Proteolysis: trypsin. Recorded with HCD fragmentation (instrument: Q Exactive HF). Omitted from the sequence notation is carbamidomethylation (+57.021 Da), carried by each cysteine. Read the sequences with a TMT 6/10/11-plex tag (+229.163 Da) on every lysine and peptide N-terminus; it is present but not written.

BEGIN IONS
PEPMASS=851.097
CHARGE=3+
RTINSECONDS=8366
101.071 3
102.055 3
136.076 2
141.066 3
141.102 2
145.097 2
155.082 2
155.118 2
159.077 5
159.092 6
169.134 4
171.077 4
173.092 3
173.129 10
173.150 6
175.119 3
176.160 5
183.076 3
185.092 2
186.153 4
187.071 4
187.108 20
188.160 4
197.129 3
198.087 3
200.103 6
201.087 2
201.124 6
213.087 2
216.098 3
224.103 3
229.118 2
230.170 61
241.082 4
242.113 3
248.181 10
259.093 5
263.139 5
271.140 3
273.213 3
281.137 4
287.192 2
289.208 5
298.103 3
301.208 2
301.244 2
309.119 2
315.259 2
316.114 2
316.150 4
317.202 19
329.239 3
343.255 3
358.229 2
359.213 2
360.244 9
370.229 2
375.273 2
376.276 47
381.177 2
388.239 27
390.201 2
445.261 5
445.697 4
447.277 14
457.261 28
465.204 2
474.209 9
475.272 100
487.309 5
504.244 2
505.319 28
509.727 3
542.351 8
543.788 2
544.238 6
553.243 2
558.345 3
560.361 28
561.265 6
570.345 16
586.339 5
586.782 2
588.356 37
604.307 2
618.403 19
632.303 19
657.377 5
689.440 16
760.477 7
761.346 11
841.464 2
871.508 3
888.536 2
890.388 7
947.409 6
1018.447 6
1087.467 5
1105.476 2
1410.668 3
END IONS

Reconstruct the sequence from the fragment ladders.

The neutral mass is 2550.269 Da for the 3+ precursor at m/z 851.097.

y ladder (C-terminus first), start = water + proton (19.018):
y1 376.276: +357.258 = K(+229.16)
y2 505.319: +129.043 = E
y3 618.403: +113.084 = L/I
y4 689.440: +71.037 = A
y5 760.477: +71.037 = A
y6 888.536: +128.059 = Q
Intact peptide (MH+) less the final y ion: 1662.74 = a gap, not read here

b series, read from the N-terminus, beginning at a proton (1.007):
b1 390.201: +389.194 = C(+57.02) with the terminal +229.16
b2 504.244: +114.043 = N
b3 561.265: +57.021 = G
b4 632.303: +71.038 = A
b5 761.346: +129.043 = E
b6 890.388: +129.042 = E
b7 947.409: +57.021 = G
b8 1018.447: +71.038 = A
b9 1105.476: +87.029 = S

Across the two ladders, b 1105.476 to the complement of y 888.536: 558.27 = a gap, not read here

Putting the steps together: CNGAEEGAS[558.27]QAALEK. This is not a full sequence. L = Leu or Ile.

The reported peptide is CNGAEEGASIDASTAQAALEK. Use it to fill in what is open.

558.27 = IDASTA (calculated 558.265)
The whole peptide comes to 2550.264 Da, against 2550.269 measured.

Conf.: very high
Assigned peaks: 101.071 [imm. Q], 102.055 [imm. E], 198.087 [internal GAS-H2O], 216.098 [internal GAS], 230.170 [cleaved tag], 271.140 [internal AQA], 298.103 [internal EEG-H2O], 316.114 [internal EEG], 316.150 [internal SID], 376.276 [y1], 390.201 [b1], 487.309 [y2-H2O], 504.244 [b2], 505.319 [y2], 544.238 [b3-NH3], 561.265 [b3], 604.307 [a4], 618.403 [y3], 632.303 [b4], 689.440 [y4], 760.477 [y5], 761.346 [b5], 871.508 [y6-NH3], 888.536 [y6], 890.388 [b6], 947.409 [b7], 1018.447 [b8], 1087.467 [b9-H2O], 1105.476 [b9]